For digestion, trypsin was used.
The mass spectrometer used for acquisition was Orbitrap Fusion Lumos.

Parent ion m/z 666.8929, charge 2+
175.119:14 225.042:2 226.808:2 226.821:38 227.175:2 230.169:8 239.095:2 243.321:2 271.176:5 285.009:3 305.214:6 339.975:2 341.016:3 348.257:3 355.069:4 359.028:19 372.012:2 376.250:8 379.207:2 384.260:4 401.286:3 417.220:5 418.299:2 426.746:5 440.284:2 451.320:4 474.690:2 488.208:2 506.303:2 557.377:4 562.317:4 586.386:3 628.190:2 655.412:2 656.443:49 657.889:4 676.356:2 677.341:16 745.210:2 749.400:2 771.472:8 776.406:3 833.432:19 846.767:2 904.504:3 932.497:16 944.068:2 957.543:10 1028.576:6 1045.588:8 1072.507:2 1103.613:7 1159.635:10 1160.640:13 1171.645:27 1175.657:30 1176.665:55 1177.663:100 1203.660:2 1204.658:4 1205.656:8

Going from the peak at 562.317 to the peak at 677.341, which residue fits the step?
The peaks are 115.024 apart, matching asparagine (N) with deamidation with residue mass 115.027.

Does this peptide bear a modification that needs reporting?
Yes. The peptide carries the following: a TMTpro tag on the N-terminus and deamidation on N4.

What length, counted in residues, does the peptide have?
10 residues in total.

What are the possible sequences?
  [TMTpro]-AGEN[Deamidated]VGVLLR (confidence 99%)

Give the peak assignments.
y1 +R at 175.119; y3 +LL at 401.286; y5 +GV at 557.377; y6 +V at 656.443; y7 +N[Deamidated] at 771.472; y9 +GE at 957.543; b1 +[TMTpro]-A at 376.250; b3 +GE at 562.317; b4 +N[Deamidated] at 677.341; b5 +V at 776.406; b6 +G at 833.432; b7 +V at 932.497; b8 +L at 1045.588; y2-NH3 at 271.176; y3-NH3 at 384.260; a1 at 348.257; a7 at 904.504; precursor-H2O++ at 657.889; intact tag at 305.214

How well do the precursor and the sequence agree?
m/z (calc) = 666.8940; error = -1.6 ppm.

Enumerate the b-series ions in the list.
b1, b3, b4, b5, b6, b7 and b8.

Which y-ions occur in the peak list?
y1, y3, y5, y6, y7 and y9.

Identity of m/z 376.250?
Ion b1 is the peak at m/z 376.250: the first residue (A), charge 1+.